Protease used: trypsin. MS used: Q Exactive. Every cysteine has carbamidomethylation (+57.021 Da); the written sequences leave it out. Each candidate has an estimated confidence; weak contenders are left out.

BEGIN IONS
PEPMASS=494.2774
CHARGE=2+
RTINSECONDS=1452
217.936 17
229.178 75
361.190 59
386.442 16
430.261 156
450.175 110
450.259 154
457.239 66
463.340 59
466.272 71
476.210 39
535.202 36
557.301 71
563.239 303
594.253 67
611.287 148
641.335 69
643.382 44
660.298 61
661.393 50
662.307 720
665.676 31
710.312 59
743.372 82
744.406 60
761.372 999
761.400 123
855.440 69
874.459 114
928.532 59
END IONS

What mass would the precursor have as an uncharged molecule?
M = (m/z − 1.00728) × 2 = 986.540 Da.

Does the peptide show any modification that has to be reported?
No, nothing to report.

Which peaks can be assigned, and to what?
761.372 y7
662.307 y6
563.239 y5
874.459 y8
743.372 y7-H2O
476.210 y4

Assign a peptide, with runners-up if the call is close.
LLVVSDGER - very high

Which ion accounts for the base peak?
For m/z 761.372, the assignment is y7: the last 7 residues (VVSDGER), charge 1+.

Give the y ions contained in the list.
y4, y5, y6, y7 and y8.